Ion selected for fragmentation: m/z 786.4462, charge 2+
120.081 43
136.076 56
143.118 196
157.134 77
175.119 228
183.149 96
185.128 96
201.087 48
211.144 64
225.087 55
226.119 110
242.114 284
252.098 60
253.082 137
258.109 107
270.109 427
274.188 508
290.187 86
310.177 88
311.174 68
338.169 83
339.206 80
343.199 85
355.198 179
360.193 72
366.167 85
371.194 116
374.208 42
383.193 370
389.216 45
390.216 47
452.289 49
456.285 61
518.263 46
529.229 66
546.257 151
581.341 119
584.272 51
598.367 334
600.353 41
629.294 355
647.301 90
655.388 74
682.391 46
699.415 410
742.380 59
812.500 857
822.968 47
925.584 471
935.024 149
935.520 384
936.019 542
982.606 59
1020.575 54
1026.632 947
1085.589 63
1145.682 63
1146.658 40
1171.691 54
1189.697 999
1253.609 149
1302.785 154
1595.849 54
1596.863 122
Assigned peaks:
- 136.076: imm. Y
- 175.119: y1
- 183.149: int PI-CO
- 211.144: int PI
- 242.114: a3
- 252.098: b3-H2O
- 270.109: b3
- 311.174: int PNV
- 355.198: a4
- 374.208: int PIY
- 383.193: b4
- 518.263: a5
- 546.257: b5
- 581.341: y5-NH3
- 598.367: y5
- 629.294: b6-H2O
- 647.301: b6
- 682.391: y6-NH3
- 699.415: y6
- 742.380: b7-H2O
- 812.500: y7
- 925.584: y8
- 1026.632: y9
- 1171.691: y10-H2O
- 1189.697: y10
- 1302.785: y11
Sequence: GDPIYTIITPNVLR
Est. probability: 0.99
Chemical formula: C72H118N18O21
Precursor mass error: +3.8 ppm
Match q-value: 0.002
Specificity: one end was not made by the enzyme
Order taken from the database: G1-P3, P10-L13

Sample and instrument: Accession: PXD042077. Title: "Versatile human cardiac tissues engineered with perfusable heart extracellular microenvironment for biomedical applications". The sample was prepared from Sus scrofa domesticus. Sample conditions: material: decellularized heart extracellular matrix hydrogel. Cleavage enzyme: trypsin. Which instrument and fragmentation? Q Exactive HF and HCD.